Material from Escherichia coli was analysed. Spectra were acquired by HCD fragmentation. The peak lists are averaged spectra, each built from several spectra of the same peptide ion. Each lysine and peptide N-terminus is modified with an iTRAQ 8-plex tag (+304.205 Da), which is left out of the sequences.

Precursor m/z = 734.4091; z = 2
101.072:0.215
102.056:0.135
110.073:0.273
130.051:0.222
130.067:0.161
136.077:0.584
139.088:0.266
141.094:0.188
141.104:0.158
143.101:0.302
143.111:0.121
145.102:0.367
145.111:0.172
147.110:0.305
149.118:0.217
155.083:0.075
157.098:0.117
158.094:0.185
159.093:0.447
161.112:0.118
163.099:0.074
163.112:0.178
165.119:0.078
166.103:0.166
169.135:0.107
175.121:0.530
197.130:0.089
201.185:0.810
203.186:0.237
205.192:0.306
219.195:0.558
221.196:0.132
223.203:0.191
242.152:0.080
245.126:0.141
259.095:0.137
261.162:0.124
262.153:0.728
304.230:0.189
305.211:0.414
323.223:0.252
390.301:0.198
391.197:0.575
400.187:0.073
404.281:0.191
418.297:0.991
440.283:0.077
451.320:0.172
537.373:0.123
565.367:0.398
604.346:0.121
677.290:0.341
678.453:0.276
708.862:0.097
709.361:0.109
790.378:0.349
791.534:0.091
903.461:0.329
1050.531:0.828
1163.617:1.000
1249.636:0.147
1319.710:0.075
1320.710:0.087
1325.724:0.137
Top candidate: LFLLGNDESR (99%)
Modifications: only the fixed ones
Elemental formula: C58[13C]7H106N17[15N]O20
Monoisotopic mass: 1466.8036 Da
Bond coverage: 7 of 9
Source protein: Fructoselysine 6-phosphate deglycase (frlB, P0AC00)
Taxon: Escherichia coli
Assigned peaks: {"imm. E": 102.056, "y(1)-NH3": 158.094, "y(1)": 175.121, "y(2)-NH3": 245.126, "y(2)": 262.153, "tag ion": 305.211, "a(1)": 390.301, "y(3)": 391.197, "internal LGND": 400.187, "b(1)": 418.297, "a(2)": 537.373, "b(2)": 565.367, "y(6)": 677.290, "b(3)": 678.453, "y(7)": 790.378, "b(4)": 791.534, "y(8)": 903.461, "y(9)": 1050.531}